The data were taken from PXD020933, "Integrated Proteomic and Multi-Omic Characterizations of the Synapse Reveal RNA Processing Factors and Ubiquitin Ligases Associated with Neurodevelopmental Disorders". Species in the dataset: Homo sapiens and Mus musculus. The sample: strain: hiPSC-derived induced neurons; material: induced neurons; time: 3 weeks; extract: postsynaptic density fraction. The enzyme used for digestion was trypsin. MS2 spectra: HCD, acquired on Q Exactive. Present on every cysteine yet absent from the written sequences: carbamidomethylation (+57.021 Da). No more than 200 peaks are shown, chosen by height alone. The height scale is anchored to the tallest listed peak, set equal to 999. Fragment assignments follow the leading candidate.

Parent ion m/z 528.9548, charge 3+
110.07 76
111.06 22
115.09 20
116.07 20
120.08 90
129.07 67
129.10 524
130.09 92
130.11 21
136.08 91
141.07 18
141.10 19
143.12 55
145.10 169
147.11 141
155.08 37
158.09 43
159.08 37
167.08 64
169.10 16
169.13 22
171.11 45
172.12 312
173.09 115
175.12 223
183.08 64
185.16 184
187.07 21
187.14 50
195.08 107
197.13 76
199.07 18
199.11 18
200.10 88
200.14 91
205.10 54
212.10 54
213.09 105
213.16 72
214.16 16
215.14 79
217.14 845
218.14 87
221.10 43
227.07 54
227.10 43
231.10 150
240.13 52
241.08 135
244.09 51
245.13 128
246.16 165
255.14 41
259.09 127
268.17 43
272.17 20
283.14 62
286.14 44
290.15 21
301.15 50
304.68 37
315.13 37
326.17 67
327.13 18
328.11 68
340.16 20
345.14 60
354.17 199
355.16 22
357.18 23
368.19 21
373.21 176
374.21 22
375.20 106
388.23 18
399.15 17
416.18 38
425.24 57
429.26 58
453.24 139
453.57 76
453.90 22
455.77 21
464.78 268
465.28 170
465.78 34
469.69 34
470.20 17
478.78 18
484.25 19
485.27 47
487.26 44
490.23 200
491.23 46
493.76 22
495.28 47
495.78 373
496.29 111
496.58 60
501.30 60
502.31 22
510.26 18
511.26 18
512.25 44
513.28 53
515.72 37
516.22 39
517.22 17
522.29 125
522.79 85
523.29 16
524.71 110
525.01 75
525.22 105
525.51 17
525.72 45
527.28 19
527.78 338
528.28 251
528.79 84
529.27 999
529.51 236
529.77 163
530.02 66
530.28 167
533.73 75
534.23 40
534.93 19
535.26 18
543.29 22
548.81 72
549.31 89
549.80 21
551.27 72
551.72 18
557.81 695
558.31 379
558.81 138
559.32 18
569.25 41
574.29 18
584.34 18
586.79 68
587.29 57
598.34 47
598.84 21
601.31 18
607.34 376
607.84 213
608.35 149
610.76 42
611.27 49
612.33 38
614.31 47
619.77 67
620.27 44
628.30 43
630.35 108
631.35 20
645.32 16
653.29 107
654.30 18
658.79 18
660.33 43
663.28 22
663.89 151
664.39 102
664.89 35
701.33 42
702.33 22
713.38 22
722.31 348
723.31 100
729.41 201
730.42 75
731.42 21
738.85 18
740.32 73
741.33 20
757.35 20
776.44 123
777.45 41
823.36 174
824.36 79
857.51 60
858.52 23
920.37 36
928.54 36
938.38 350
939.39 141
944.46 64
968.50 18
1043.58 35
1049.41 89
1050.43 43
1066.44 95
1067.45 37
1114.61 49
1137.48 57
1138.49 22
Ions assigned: y1 147.11, y3 373.21, y4 501.30, y5 630.35, y6 729.41, y7 857.51, y7^2 429.26, y8 928.54, y8^2 464.78, y9 1043.58, y9^2 522.29, y10 1114.61, y10^2 557.81, y11^2 607.34, y12^2 663.89, b2 259.09, y1-18 129.10, y1-17 130.09, y5-18 612.33, y8-18^2 455.77, y10-18^2 548.81, y11-18^2 598.34, b2-18 241.08, b3-18 354.17, b4-18 453.24, a2 231.10, internal VAD 286.14, internal VADA 357.18, y1-18 M+1 130.11, y3 M+1 374.21, y8^2 M+1 465.28, y8^2 M+2 465.78, y4 M+1 502.31, y9^2 M+1 522.79, y10-18^2 M+1 549.31, y10-18^2 M+2 549.80, y10^2 M+1 558.31, y10^2 M+2 558.81, y10^2 M+3 559.32, y11^2 M+1 607.84, y11^2 M+2 608.35, y5 M+1 631.35, y12^2 M+1 664.39, y12^2 M+2 664.89, y6 M+1 730.42, y6 M+2 731.42, y7 M+1 858.52
Top candidate: EELVADAKVEKPEK - 99%
PTMs: none
Formula: C69H117N17O25
Calculated mass: 1583.8407 Da
Intensity explained: 32%
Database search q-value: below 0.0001
Order taken from the database: P12-E13